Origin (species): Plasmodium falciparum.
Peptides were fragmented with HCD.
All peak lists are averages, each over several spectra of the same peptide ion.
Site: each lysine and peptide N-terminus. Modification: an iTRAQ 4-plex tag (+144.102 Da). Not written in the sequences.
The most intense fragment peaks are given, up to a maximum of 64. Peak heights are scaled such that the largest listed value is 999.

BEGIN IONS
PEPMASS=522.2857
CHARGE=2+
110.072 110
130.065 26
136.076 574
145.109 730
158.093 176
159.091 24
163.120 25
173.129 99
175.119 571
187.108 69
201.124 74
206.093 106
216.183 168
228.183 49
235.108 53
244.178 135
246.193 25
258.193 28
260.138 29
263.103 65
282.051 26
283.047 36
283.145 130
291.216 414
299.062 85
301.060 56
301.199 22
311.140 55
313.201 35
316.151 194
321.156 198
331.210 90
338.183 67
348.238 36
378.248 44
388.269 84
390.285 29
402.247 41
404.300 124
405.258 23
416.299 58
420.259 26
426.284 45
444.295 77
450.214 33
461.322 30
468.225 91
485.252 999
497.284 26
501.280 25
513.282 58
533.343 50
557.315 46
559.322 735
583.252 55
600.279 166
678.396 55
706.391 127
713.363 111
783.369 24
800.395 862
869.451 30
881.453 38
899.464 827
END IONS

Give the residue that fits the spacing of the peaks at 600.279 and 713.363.
The peaks are 113.084 apart, matching leucine or isoleucine (L/I) with residue mass 113.084.

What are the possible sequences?
VSIDFYR
Confidence: very high

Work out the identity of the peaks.
175.119,y1
338.183,y2
485.252,y3
600.279,y4
713.363,y5
800.395,y6
244.178,b1
331.210,b2
444.295,b3
559.322,b4
706.391,b5
869.451,b6
158.093,y1-NH3
321.156,y2-NH3
468.225,y3-NH3
583.252,y4-NH3
783.369,y6-NH3
313.201,b2-H2O
426.284,b3-H2O
216.183,a1
416.299,a3
678.396,a5
513.282,precursor-H2O++
173.129,internal SI-CO
201.124,internal SI
235.108,internal DF-CO
263.103,internal DF
283.145,internal FY-CO
311.140,internal FY
316.151,internal SID
136.076,immonium Y
145.109,tag ion

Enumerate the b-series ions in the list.
b1, b2, b3, b4, b5 and b6.

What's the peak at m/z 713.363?
Identity of m/z 713.363: y5 - the last 5 residues (IDFYR), charge 1+.

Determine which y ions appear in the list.
y1, y2, y3, y4, y5 and y6.